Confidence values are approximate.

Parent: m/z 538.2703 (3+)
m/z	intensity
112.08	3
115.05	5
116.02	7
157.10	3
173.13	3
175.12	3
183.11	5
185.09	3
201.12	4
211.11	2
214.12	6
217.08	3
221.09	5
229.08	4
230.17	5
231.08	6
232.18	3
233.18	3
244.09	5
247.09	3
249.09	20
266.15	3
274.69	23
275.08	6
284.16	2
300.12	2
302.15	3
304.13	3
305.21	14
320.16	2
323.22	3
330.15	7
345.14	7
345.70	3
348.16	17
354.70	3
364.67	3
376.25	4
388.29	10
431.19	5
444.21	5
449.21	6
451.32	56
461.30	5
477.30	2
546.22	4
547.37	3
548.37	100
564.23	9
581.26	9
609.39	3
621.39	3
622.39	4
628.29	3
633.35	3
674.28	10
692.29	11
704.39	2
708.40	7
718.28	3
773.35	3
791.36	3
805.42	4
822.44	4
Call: M[Oxidation]TVTDQVNC[Carbamidomethyl]PK[TMTpro]
Conf.: 0.99
Modified residues: oxidation on M1, carbamidomethylation on C9 and a TMTpro tag on K11
Chemical formula: C60[13C]7H114N16[15N]2O23S2
Precursor error: -1.9 ppm
Bond coverage: 9 of 10
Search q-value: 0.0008
Protein's organism: Homo sapiens
Order taken from the database: M1-T2
Peak assignments: 451.32 y1 | 548.37 y2 | 274.69 y2^2 | 708.40 y3 | 354.70 y3^2 | 822.44 y4 | 249.09 b2 | 348.16 b3 | 449.21 b4 | 564.23 b5 | 692.29 b6 | 791.36 b7 | 805.42 y4-NH3 | 185.09 b2-CH4SO | 231.08 b2-H2O | 284.16 b3-CH4SO | 330.15 b3-H2O | 431.19 b4-H2O | 546.22 b5-H2O | 628.29 b6-CH4SO | 674.28 b6-H2O | 773.35 b7-H2O | 221.09 a2 | 320.16 a3 | 173.13 internal TV-CO | 183.11 internal TV-H2O | 201.12 internal TV | 214.12 internal VN | 217.08 internal TD | 244.09 internal DQ | 247.09 internal NC[Carbamidomethyl]-CO | 275.08 internal NC[Carbamidomethyl] | 345.14 internal TDQ | 444.21 internal VTDQ | 305.21 intact tag

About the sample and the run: Sample origin: Homo sapiens. The protease here was trypsin. Acquisition: HCD on Orbitrap Exploris 480.